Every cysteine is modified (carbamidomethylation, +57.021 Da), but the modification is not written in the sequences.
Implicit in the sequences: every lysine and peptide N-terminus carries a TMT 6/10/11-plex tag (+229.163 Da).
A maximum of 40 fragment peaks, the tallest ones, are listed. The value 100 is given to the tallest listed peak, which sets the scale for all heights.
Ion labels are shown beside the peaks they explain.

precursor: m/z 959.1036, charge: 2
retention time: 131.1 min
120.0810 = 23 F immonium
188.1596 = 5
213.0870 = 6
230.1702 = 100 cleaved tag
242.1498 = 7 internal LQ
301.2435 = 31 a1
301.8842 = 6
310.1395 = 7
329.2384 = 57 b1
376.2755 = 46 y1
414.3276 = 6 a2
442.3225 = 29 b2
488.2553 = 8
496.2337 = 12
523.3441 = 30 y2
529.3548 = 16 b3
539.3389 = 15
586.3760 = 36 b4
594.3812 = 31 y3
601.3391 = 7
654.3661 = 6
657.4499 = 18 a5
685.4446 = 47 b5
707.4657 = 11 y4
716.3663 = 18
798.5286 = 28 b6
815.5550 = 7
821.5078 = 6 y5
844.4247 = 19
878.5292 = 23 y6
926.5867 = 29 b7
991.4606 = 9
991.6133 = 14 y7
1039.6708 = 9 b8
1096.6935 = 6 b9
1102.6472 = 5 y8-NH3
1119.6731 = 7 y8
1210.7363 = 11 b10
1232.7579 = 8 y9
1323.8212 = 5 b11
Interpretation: VISGVLQLGNIAFK (confidence 99%)
Modified residues: only the fixed ones | Formula: C84[13C]8H155N19[15N]2O22 | Mass error: +3.2 ppm | From protein: Myosin-9 (Myh9, Q8VDD5) | Species: Mus musculus | Measured neutral mass: 1916.193 Da | Order not shown by the fragments: none

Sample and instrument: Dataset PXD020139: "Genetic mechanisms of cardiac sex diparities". Sample origin: Mus musculus. Experimental condition: material: heart; mixed conditions: sexes and strains or genotypes in one TMT set; fraction: 3. Cleaved with trypsin. Setup: Q Exactive HF, HCD.